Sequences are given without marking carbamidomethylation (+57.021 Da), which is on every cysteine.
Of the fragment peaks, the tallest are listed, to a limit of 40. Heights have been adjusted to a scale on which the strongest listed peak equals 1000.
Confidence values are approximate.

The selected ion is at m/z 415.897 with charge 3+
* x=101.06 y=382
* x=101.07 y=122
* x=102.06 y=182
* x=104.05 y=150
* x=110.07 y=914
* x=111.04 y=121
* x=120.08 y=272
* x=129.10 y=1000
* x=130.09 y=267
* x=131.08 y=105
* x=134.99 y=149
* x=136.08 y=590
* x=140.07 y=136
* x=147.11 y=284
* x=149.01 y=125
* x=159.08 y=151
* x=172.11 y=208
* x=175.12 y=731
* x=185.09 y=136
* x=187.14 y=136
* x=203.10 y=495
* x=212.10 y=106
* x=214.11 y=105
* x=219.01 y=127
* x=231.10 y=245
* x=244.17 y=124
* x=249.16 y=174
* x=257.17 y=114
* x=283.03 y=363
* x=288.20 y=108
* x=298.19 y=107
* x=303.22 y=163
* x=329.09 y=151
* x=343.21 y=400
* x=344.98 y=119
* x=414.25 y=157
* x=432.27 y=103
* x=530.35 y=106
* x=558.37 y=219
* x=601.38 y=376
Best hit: FRKVEENPAR (80%)
Observed mass: 1244.669 Da
Peak identities: 102.06 -> imm(E), 120.08 -> imm(F), 172.11 -> y3++, 175.12 -> y1, 257.17 -> b4-H2O++, 343.21 -> y3, 432.27 -> b3

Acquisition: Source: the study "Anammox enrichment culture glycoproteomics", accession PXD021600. The study's record names Candidatus Kuenenia stuttgartensis and Candidatus Brocadia sapporoensis. The digesting enzyme was trypsin. MS2 spectra: HCD, acquired on Q Exactive.